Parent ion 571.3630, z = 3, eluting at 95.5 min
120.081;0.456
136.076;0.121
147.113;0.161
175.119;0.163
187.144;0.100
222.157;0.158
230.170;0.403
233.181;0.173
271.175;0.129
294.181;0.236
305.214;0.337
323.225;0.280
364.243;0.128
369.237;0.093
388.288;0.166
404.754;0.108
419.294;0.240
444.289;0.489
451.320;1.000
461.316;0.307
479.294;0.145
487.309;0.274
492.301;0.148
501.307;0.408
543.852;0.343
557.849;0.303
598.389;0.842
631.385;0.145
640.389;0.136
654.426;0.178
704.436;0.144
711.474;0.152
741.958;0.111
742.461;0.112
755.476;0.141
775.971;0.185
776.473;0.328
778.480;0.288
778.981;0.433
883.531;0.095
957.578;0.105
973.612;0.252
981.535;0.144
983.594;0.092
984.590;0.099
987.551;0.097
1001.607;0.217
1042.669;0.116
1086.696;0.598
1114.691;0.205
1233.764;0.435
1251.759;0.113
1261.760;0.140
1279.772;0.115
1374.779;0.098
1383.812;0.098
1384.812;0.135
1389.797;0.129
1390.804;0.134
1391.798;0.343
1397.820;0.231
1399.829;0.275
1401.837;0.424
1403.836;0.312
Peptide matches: {"[TMTpro]-RPLTAGTLFK[TMTpro]": "fairly high"}
Modified residues: a TMTpro tag on the N-terminus and a TMTpro tag on K10
Theoretical neutral mass: 1711.0642 Da
Explained intensity: 45%
Species: Mus musculus
Assigned peaks:
120.081;0.456 [immonium F]
136.076;0.121 [n/a]
147.113;0.161 [n/a]
175.119;0.163 [n/a]
187.144;0.100 [n/a]
222.157;0.158 [n/a]
230.170;0.403 [n/a]
233.181;0.173 [n/a]
271.175;0.129 [b2-17^2]
294.181;0.236 [n/a]
305.214;0.337 [intact tag]
323.225;0.280 [n/a]
364.243;0.128 [n/a]
369.237;0.093 [n/a]
388.288;0.166 [n/a]
404.754;0.108 [n/a]
419.294;0.240 [n/a]
444.289;0.489 [n/a]
451.320;1.000 [y1]
461.316;0.307 [b1]
479.294;0.145 [n/a]
487.309;0.274 [n/a]
492.301;0.148 [b7-18^2]
501.307;0.408 [b7^2]
543.852;0.343 [n/a]
557.849;0.303 [b8^2]
598.389;0.842 [y2]
631.385;0.145 [b9^2]
640.389;0.136 [n/a]
654.426;0.178 [b3-17]
704.436;0.144 [n/a]
711.474;0.152 [y3]
741.958;0.111 [n/a]
742.461;0.112 [n/a]
755.476;0.141 [b4-17]
775.971;0.185 [n/a]
776.473;0.328 [n/a]
778.480;0.288 [n/a]
778.981;0.433 [n/a]
883.531;0.095 [b6-17]
957.578;0.105 [n/a]
973.612;0.252 [a7]
981.535;0.144 [n/a]
983.594;0.092 [b7-18]
984.590;0.099 [b7-18 M+1]
987.551;0.097 [n/a]
1001.607;0.217 [b7]
1042.669;0.116 [n/a]
1086.696;0.598 [a8]
1114.691;0.205 [b8]
1233.764;0.435 [y9-18]
1251.759;0.113 [y9]
1261.760;0.140 [b9]
1279.772;0.115 [n/a]
1374.779;0.098 [n/a]
1383.812;0.098 [n/a]
1384.812;0.135 [n/a]
1389.797;0.129 [n/a]
1390.804;0.134 [n/a]
1391.798;0.343 [n/a]
1397.820;0.231 [n/a]
1399.829;0.275 [n/a]
1401.837;0.424 [n/a]
1403.836;0.312 [n/a]

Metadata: The analysed material came from Mus musculus. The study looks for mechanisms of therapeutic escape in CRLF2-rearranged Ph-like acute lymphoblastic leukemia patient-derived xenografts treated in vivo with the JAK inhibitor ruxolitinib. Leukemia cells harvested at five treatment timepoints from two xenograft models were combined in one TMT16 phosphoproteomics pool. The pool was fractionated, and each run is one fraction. Cells were lysed, digested, desalted and labelled with TMT16, then pooled. The pool was separated by high-pH HPLC into 40 fractions concatenated to 20. Phosphopeptides were enriched with TiO2 and analysed on a Q Exactive HF. Experimental condition: run type: fraction series; material: leukemia cells from xenograft; health: CRLF2-rearranged Ph-like B-cell acute lymphoblastic leukemia; treatment: ruxolitinib in vivo; extract: TiO2 phosphopeptide enrichment; mixed channels: ruxolitinib 0, 3, 7, 28, 56 days in two xenograft models; fraction: 19. Digestion: trypsin. Fragmentation: HCD; instrument: Q Exactive HF.